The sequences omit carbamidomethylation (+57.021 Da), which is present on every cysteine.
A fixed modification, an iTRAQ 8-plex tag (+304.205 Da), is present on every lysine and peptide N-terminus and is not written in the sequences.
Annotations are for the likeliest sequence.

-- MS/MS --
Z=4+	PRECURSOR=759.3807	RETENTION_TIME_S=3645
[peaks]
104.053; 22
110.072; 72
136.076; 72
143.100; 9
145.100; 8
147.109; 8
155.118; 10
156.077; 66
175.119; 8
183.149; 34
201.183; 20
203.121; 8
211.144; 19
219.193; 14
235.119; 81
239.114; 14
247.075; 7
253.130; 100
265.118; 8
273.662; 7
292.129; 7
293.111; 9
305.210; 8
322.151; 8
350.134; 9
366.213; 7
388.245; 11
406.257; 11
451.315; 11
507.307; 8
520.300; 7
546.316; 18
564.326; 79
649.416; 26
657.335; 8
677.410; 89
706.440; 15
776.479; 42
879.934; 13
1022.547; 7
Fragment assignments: 156.077 is y1 +H; 253.130 is y2 +P; 366.213 is y3 +L; 657.335 is y6 +GYA; 406.257 is b1 +T; 507.307 is b2 +T; 564.326 is b3 +G; 677.410 is b4 +I; 776.479 is b5 +V; 1022.547 is b7 +MD; 235.119 is y2-18; 546.316 is b3-18; 879.934 is b15-18^2; 649.416 is a4; 183.149 is int PI-28; 211.144 is int PI; 239.114 is int TH; 247.075 is int MD; 265.118 is int YE-28; 292.129 is int GYA; 293.111 is int YE; 350.134 is int YEG; 104.053 is imm. M; 110.072 is imm. H; 136.076 is imm. Y; 305.210 is intact tag
Proposed sequence: TTGIVMDSGDGVTHTVPIYEGYALPH, probability 0.90
Elemental formula: C128[13C]7H208N33[15N]O43S
Calculated monoisotopic mass: 3033.5060 Da
Precursor mass error: -4.1 ppm
Cleavages seen: 10 of 25
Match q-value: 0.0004
Specificity: one end was not made by the enzyme

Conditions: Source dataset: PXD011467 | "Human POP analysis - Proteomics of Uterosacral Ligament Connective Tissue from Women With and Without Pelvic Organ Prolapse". Taxonomy: Homo sapiens. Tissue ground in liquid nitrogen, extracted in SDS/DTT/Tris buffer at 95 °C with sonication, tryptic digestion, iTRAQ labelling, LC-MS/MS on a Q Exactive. Recorded for this sample: material: uterosacral ligament connective tissue. Proteolysis was carried out with trypsin. Spectra were acquired on Q Exactive.